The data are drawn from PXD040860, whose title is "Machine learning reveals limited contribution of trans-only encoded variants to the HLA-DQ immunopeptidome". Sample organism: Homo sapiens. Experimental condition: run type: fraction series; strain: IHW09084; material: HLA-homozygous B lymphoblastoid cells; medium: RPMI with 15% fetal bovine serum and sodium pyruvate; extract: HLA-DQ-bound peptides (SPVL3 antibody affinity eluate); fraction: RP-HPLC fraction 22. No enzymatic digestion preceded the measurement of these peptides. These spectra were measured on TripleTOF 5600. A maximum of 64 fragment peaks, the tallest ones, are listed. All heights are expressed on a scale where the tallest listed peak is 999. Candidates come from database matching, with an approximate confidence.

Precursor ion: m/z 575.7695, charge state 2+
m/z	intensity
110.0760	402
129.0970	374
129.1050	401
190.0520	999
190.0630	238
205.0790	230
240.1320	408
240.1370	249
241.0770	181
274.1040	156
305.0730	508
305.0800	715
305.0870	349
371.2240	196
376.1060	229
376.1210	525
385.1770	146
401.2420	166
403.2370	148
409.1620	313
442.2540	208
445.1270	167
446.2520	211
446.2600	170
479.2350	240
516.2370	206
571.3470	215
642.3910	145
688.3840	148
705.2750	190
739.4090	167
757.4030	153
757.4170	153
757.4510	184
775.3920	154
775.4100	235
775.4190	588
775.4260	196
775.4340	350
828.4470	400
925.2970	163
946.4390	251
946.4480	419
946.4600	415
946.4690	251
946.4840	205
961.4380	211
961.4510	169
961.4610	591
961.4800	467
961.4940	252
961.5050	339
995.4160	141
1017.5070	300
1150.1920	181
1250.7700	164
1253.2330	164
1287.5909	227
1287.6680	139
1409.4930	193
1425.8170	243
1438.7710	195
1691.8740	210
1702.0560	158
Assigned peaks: b1 = 190.05, b2 = 305.08, y7 = 775.42, b3 = 376.12, y9 = 961.48, b8 = 946.46, y8-H2O = 828.45, b9 = 1017.51, y2 = 205.08, b6 = 705.28, y4 = 446.26, internal DAS = 274.10, y7-H2O = 757.40, y6 = 688.38
Interpretation: [Acetyl]-M[Oxidation]DASLEKIAD - firm
Molecular formula: C47H79N11O20S
Monoisotopic mass: 1149.5224 Da
Explained intensity: 31%
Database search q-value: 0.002
Precursor neutral mass: 1149.524 Da